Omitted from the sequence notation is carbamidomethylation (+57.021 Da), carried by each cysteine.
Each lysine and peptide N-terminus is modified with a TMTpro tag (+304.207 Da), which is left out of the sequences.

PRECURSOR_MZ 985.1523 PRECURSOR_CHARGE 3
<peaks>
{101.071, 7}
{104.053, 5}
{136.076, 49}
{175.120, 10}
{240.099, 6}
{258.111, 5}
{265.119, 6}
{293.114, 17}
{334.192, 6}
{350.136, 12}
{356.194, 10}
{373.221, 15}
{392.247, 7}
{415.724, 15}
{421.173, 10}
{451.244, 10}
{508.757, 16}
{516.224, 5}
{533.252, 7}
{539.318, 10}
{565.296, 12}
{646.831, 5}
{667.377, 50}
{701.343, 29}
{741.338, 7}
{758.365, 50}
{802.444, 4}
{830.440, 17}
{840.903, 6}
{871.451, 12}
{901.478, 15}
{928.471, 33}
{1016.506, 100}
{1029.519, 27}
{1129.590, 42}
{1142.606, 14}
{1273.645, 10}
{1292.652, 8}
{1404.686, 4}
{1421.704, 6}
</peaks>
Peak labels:
1016.506,b6
667.377,b3
758.365,y7
136.076,immonium Y
1129.590,b7
928.471,y9
701.343,y6
1029.519,y10
830.440,b4
293.114,int(YE)
901.478,b5
373.221,y3
1142.606,y11
350.136,int(YAD)
871.451,y8
539.318,b2
421.173,int(YEQ)
175.120,y1
1273.645,y12
356.194,y3-NH3
1292.652,b8
101.071,immonium Q
741.338,y7-NH3
392.247,b1
533.252,y4
1421.704,b9
240.099,int(EQ-H2O)
265.119,int(YE-CO)
258.111,int(EQ)
104.053,immonium M
516.224,y4-NH3
802.444,a4
1404.686,y13
Sequence: SFQYADIYEQMMLTGLGPACPTR
Reliability: confident
Formula: C124[13C]7H202N30[15N]2O39S3 | Mass error: +7.0 ppm | Matched intensity: 90% | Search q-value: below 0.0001 | Protein match: Microtubule-associated protein 1A (Map1a, Q9QYR6) | Residues: 1935-1957 | Species: Mus musculus

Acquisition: The sample originates from Mus musculus. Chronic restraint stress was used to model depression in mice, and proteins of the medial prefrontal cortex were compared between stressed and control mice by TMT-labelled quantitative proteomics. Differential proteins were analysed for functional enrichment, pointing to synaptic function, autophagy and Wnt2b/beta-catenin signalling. Experimental condition: material: medial prefrontal cortex. The proteins had been digested by trypsin. The instrument used was Orbitrap Fusion Lumos.